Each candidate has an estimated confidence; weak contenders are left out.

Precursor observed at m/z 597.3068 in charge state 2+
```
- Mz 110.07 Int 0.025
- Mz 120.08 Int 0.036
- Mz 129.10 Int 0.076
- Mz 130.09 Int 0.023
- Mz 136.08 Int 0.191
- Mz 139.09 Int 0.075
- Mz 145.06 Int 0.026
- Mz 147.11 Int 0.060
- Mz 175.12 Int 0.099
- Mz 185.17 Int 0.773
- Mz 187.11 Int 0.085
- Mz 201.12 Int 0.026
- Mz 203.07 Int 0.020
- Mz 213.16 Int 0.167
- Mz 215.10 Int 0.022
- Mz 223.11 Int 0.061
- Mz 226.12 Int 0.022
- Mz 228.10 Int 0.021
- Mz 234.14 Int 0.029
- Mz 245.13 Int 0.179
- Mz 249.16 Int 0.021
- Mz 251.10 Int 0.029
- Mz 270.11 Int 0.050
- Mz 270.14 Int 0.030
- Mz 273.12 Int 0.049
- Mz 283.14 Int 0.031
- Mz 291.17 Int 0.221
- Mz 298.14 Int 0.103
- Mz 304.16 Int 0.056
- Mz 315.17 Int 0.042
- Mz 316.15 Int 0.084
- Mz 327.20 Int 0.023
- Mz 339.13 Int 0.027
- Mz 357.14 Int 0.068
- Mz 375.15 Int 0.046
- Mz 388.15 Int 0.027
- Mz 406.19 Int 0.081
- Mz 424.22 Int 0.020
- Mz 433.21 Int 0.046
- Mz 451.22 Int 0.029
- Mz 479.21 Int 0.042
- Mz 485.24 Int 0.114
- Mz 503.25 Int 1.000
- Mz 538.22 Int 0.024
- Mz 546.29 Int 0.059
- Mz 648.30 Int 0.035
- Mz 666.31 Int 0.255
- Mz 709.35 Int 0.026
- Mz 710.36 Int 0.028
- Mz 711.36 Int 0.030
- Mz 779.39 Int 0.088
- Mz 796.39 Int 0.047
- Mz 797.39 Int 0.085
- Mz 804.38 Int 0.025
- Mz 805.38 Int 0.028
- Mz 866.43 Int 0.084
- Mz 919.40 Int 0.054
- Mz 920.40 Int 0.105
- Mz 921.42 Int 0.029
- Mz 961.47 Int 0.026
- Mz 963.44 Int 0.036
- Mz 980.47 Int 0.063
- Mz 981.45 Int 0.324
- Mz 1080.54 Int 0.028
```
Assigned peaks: 147.11 (y1) | 234.14 (y2) | 291.17 (y3) | 406.19 (y4) | 503.25 (y5) | 666.31 (y6) | 779.39 (y7) | 866.43 (y8) | 981.45 (y9) | 213.16 (b2) | 129.10 (y1-H2O) | 130.09 (y1-NH3) | 485.24 (y5-H2O) | 648.30 (y6-H2O) | 963.44 (y9-H2O) | 185.17 (a2) | 145.06 (int GS) | 187.11 (int VN[+0.9840]-CO) | 201.12 (int SL) | 203.07 (int N[+0.9840]S) | 215.10 (int VN[+0.9840]) | 270.11 (int PDG) | 298.14 (int N[+0.9840]SL-H2O) | 316.15 (int N[+0.9840]SL) | 357.14 (int PDGS) | 479.21 (int N[+0.9840]SLY) | 136.08 (Y immonium)
Peptide call: LVN[+0.9840]SLYPDGSK (99%)
Chemical formula: C53H84N12O19; Monoisotopic mass: 1192.5976 Da; Precursor error: +1.2 ppm; Measured neutral mass: 1192.599 Da

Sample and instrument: Sample origin: Homo sapiens. Sample details: clinical group: histologically normal; time: adult; material: gallbladder; extract: SDS-PAGE gel protein fractionation; method: gel fractionation, LTQ Orbitrap Elite; fraction: 02. Protein cleavage by trypsin. Peptides were fragmented with HCD.